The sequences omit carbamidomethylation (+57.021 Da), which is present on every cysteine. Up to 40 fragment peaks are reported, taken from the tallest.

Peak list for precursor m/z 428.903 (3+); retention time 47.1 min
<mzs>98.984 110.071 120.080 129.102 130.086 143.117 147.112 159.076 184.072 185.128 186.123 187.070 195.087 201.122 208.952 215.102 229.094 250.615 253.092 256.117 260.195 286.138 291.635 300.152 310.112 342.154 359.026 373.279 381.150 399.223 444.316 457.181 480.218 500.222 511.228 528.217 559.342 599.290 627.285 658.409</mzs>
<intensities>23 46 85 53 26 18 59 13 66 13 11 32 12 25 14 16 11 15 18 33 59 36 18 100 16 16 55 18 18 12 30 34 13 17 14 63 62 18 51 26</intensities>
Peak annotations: {"y1 +K": 147.112, "y2 +L": 260.195, "y3 +L": 373.279, "y4 +A": 444.316, "y5 +D": 559.342, "y6 +V": 658.409, "b3 +FGH": 342.154, "b4 +D": 457.181, "b4(2+)": 229.094, "b5 +A": 528.217, "b6 +V": 627.285, "y1-H2O": 129.102, "y1-NH3": 130.086, "a5": 500.222, "a6": 599.290, "int(DA-CO)": 159.076, "int(AL)": 185.128, "int(DA)": 187.070, "int(GH)": 195.087, "int(VD)": 215.102, "int(HD)": 253.092, "int(DAV)": 286.138, "int(DAL)": 300.152, "int(GHD)": 310.112, "int(GHDA)": 381.150, "int(VDAL)": 399.223, "imm H": 110.071, "imm F": 120.080}
Proposed sequence: FGHDAVVDALLK
P(correct): 99%
Next best: n/a
PTMs: none
Formula: C59H93N15O17
Intensity explained: 76%
Cleavages seen: 9 of 11
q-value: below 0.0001
Species: Phaeodactylum tricornutum
Residues whose order the peaks leave open: F1-H3

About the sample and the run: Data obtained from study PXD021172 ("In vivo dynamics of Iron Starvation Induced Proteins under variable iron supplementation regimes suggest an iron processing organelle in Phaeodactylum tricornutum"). Biological source: Phaeodactylum tricornutum. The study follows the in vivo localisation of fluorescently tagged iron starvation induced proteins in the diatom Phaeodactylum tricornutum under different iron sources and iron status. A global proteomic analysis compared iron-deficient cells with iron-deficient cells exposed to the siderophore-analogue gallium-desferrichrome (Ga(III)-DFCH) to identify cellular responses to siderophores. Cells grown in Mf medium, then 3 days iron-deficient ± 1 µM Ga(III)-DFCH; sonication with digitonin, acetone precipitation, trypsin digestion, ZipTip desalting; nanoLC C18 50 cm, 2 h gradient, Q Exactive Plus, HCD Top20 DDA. Sample details: material: cells. The digesting enzyme was trypsin. Analysis was carried out on Q Exactive Plus.